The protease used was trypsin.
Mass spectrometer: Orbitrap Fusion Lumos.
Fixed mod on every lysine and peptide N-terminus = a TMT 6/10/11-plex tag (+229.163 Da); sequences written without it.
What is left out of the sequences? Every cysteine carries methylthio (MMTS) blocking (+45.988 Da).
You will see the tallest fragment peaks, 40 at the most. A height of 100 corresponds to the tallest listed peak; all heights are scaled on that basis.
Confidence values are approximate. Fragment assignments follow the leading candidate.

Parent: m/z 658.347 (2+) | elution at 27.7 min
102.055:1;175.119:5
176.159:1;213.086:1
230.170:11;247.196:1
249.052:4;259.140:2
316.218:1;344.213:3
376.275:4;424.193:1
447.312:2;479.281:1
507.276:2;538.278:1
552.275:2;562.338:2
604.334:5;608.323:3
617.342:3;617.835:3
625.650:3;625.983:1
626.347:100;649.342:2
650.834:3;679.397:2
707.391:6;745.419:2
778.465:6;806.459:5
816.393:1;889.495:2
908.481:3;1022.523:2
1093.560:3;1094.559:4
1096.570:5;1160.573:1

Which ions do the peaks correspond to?
175.119 y1 +R, 344.213 b1 +N, 507.276 b2 +Y, 608.323 b3 +T, 707.391 b4 +V, 806.459 b5 +V, 259.140 y2-NH3, 745.419 y7-CH4SO, 908.481 y8-CH4SO, 889.495 b6-CH4SO, 1022.523 b7-H2O, 316.218 a1, 479.281 a2, 679.397 a4, 778.465 a5, 626.347 precursor-CH4SO(2+), 649.342 precursor-H2O(2+), 230.170 intact tag

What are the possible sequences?
NYTVVM[+15.9949]STR (99%)

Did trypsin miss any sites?
None present.